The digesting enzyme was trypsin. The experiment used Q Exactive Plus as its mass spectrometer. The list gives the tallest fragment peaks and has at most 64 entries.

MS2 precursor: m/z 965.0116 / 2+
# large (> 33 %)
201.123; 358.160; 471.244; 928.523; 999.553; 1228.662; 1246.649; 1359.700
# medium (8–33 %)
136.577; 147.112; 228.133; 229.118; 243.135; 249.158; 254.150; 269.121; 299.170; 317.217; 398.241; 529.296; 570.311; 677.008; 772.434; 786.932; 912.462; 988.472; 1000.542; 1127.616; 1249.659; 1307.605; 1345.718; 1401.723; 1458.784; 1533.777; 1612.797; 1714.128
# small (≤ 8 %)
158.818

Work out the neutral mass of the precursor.
Take the m/z, subtract 1.00728, multiply what remains by 2, and you get 1928.009 Da.

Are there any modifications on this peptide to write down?
Yes (deamidation on N15).

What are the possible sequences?
1) DIELVMTQAGVSRPN(deam)AVK | 99%

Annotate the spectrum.
147.112 [y1], 317.217 [y3], 529.296 [y5], 772.434 [y7], 928.523 [y9], 999.553 [y10], 1127.616 [y11], 1228.662 [y12], 1359.700 [y13], 1458.784 [y14], 229.118 [b2], 358.160 [b3], 471.244 [b4], 570.311 [b5], 1612.797 [b15], 201.123 [a2], 228.133 [int(AGV)], 243.135 [int(IE)]

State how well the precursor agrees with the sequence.
Referenced to the computed m/z of 965.0091, the error is +2.6 ppm.